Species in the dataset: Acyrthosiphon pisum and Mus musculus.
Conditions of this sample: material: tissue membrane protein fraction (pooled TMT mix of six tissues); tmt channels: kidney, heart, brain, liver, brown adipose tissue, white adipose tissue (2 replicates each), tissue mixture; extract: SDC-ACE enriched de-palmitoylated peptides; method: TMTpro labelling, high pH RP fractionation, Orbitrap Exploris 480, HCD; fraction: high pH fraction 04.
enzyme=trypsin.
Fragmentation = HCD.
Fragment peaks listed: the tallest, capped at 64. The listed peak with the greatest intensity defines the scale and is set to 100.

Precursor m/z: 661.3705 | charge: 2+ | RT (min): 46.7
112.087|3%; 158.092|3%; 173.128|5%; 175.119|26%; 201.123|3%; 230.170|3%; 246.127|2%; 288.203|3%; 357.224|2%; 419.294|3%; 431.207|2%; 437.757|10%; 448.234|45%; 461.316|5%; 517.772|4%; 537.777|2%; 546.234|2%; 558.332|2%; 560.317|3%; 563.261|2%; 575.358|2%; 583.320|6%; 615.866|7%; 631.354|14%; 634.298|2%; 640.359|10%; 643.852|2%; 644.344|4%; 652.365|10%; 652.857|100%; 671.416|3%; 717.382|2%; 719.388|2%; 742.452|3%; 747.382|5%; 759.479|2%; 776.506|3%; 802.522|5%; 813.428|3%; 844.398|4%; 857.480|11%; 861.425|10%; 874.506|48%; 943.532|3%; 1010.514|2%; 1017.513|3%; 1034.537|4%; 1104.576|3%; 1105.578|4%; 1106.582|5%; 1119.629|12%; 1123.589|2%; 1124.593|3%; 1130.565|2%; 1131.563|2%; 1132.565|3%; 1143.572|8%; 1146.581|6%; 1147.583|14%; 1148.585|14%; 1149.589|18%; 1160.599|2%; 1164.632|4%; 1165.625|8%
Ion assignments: 175.119: y1 +R, 288.203: y2 +L, 448.234: y3 +C[+57.0215], 563.261: y4 +D, 634.298: y5 +A, 747.382: y6 +L, 861.425: y7 +N, 461.316: b1 +[+304.2071]-R, 575.358: b2 +N, 759.479: b4 +LA, 874.506: b5 +D, 437.757: b5(2+), 1034.537: b6 +C[+57.0215], 517.772: b6(2+), 158.092: y1-NH3, 431.207: y3-NH3, 546.234: y4-NH3, 844.398: y7-NH3, 558.332: b2-NH3, 671.416: b3-NH3, 742.452: b4-NH3, 857.480: b5-NH3, 1017.513: b6-NH3, 652.365: parent-H2O(2+), 652.857: parent-NH3(2+), 112.087: imm R-NH3
Suggested sequence: [+304.2071]-RNLADC[+57.0215]LR - 0.99
Modified residues: a TMTpro tag on the N-terminus and carbamidomethylation on C6
Calculated mass: 1320.7257 Da
From protein: Proteasome subunit beta type-2 (Psmb2, Q9R1P3)
Organism: Mus musculus